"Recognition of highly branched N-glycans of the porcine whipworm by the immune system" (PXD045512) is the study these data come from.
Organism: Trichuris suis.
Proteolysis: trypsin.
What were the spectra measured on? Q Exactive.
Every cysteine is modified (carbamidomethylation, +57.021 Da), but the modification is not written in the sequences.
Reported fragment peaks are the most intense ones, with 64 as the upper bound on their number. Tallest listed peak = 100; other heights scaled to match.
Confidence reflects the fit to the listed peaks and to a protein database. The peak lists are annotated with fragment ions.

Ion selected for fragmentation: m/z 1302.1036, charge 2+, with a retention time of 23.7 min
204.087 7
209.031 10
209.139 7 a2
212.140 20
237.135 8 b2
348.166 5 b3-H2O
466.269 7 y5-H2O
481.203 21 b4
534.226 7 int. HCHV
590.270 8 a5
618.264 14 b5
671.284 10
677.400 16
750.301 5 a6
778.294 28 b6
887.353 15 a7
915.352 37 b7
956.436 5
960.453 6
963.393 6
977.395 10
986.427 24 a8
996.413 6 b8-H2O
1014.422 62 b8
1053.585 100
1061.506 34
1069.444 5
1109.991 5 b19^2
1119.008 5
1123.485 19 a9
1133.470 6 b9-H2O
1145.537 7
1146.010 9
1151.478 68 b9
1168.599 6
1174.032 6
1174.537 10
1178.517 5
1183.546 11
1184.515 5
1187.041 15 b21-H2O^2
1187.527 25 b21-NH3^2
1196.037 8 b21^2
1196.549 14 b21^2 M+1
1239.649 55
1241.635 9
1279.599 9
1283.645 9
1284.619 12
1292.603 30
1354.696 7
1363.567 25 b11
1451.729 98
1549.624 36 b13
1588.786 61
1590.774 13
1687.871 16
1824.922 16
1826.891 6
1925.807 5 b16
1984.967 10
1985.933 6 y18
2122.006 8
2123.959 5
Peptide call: HVEDHCHVHPDADGYRPPVATPP
Probability correct: 99%
Mods: only the fixed ones
Chemical formula: C113H163N35O35S
Calculated monoisotopic mass: 2602.1772 Da
Matched intensity: 43%
Bonds covered: 12 of 22
Measured neutral mass: 2602.193 Da
Peptide ends: one end was not made by the enzyme